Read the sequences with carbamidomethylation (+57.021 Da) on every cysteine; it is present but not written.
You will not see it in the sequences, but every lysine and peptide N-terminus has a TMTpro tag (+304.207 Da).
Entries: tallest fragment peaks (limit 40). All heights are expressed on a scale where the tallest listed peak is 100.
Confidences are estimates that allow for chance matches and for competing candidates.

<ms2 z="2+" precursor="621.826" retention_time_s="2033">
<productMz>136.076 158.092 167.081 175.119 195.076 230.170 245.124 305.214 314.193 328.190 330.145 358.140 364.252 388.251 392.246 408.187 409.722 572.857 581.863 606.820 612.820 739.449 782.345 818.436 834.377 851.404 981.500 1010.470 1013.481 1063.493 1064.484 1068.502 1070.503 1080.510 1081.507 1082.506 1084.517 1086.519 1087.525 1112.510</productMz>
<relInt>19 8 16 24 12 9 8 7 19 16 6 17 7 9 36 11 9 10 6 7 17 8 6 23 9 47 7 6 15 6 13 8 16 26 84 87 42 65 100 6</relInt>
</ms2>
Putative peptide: SPS(-h2o)PYYSR
Assignment confidence: 85%
Mods: dehydration on S3
Molecular formula: C51[13C]7H84N12[15N]2O16
Monoisotopic mass: 1241.6365 Da
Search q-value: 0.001
Neutral mass: 1241.637 Da
Peak identities:
ion	m/z
immonium Y	136.076
y1-NH3+	158.092
y1+	175.119
y2-NH3+	245.124
whole tag	305.214
int. S(-h2o)PY	330.145
a1+	364.252
b1+	392.246
y3-NH3+	408.187
p-H2O++	612.820
b5+	818.436
y7-NH3+	834.377
y7+	851.404
b6+	981.500

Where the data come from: The biological material was derived from Homo sapiens. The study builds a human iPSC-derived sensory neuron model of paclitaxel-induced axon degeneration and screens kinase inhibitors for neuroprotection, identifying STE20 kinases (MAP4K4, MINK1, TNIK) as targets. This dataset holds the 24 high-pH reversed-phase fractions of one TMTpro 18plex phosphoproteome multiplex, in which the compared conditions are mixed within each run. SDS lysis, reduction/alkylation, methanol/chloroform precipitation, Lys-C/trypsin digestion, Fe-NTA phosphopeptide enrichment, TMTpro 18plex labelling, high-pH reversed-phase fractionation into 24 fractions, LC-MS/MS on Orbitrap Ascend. Sample details: run type: fraction series; extract: Fe-NTA phosphopeptide enrichment; fraction: 2. The protein sample was treated with trypsin for digestion. The instrument was Orbitrap Ascend, and the fragmentation method was HCD.